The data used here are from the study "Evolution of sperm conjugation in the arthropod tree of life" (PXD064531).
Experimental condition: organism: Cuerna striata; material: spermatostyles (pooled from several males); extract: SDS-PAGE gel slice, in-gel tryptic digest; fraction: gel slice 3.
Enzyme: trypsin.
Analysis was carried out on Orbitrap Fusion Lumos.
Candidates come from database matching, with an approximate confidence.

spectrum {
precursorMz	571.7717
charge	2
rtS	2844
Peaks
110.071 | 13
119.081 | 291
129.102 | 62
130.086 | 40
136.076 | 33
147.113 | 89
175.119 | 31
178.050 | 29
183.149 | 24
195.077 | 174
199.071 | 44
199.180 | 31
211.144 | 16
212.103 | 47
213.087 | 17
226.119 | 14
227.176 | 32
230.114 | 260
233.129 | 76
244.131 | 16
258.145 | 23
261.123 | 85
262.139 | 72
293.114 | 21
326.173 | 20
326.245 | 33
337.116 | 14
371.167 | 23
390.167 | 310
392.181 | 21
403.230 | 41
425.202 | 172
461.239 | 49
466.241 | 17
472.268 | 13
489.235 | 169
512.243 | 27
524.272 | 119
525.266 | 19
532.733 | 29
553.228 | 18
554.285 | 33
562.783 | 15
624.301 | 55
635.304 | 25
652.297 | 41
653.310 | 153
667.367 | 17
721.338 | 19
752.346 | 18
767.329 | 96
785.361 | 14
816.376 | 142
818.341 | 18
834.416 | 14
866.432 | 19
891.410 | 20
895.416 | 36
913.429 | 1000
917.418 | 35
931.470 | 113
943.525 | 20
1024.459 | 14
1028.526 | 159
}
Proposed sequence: TQPYEVYDK
Confidence in the match: confident
Alternative assignments: -
Share of listed intensity explained: 67%; Backbone bonds with an ion: 7 of 8; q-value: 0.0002; Measured neutral mass: 1141.529 Da; Order not shown by the fragments: T1-Q2
Fragment assignments: 913.429 y7, 390.167 internal-PYE, 230.114 b2, 425.202 y3, 489.235 internal-PYEV, 653.310 y5, 816.376 y6, 524.272 y4, 767.329 internal-PYEVYD, 147.113 y1, 261.123 internal-PY, 233.129 internal-PY-CO, 262.139 y2, 129.102 y1-H2O, 212.103 b2-H2O, 652.297 internal-PYEVY, 130.086 y1-NH3, 895.416 y7-H2O, 136.076 imm. Y, 512.243 y8-H2O^2, 635.304 y5-H2O, 293.114 internal-YE, 392.181 internal-YEV, 213.087 b2-NH3, 244.131 y2-H2O, 1024.459 y8-NH3, 226.119 internal-QP